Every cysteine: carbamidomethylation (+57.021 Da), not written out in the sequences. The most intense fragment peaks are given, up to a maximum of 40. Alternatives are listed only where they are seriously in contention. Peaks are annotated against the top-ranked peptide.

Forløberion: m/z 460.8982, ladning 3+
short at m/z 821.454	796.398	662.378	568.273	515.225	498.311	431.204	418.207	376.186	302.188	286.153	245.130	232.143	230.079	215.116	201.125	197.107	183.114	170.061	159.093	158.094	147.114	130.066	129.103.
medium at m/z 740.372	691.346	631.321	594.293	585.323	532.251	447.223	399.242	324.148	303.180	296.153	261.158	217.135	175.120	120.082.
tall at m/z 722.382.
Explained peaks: 147.114 is y1 +K, 261.158 is y3 +GG, 568.273 is b5, 129.103 is y1-H2O, 796.398 is y7-NH3, 245.130 is b2-H2O, 120.082 is immonium F
ID: VYGTFFEIYGGK
Probability correct: 0.90
Modifications: none
Matched intensity: 12%
Bonds covered: 3 of 11

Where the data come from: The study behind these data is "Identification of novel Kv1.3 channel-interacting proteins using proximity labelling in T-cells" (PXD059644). The sample under study is from Homo sapiens. Proximity-labelling proteomics to find proteins interacting with the Kv1.3 potassium channel in Jurkat T cells. TurboID was fused to the N or C terminus of Kv1.3, or to a C-terminal fusion lacking the PDZ-binding motif, and stably expressed. Biotinylated proteins (streptavidin pull-down) and whole-cell proteomes were compared with untransduced control cells (n=3 per group). Sample conditions: strain: Jurkat clone E6-1; material: cells; medium: RPMI-1640 with 10% FBS. The proteins had been digested by trypsin. These spectra were measured on Q Exactive. Note that fragments of known charge are reported as if singly charged.